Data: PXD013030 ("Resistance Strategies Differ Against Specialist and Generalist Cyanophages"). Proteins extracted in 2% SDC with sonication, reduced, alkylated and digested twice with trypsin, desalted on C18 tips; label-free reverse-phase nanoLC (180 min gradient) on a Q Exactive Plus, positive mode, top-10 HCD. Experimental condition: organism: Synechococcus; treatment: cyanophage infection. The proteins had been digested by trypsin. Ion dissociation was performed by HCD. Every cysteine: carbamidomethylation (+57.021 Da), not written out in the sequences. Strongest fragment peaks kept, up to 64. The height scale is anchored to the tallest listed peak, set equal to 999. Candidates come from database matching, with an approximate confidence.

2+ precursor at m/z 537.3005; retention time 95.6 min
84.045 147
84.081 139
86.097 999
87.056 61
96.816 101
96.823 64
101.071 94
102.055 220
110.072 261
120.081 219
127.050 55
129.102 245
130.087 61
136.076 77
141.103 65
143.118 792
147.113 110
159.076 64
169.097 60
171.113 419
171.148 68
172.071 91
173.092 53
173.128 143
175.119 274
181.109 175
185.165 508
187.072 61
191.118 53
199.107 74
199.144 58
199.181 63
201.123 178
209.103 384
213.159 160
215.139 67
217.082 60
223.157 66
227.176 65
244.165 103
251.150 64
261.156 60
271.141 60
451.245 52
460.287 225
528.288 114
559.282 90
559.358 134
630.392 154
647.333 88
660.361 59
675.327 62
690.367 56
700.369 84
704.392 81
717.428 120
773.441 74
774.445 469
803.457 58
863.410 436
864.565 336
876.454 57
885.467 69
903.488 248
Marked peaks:
175.119 → y1
460.287 → y4
559.358 → y5
630.392 → y6
717.428 → y7
774.445 → y8
903.488 → y9
171.113 → b2
143.118 → a2
84.045 → imm E-H2O
86.097 → imm L/I
102.055 → imm E
Sequence: GLEGSAVTAIR
Confidence: 99%
Also possible: none
Modified residues: none
Formula: C45H80N14O16
Error: -1.1 ppm
Cleavages seen: 7 of 10
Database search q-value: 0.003
Stretches of unproven order: G1-L2, T8-I10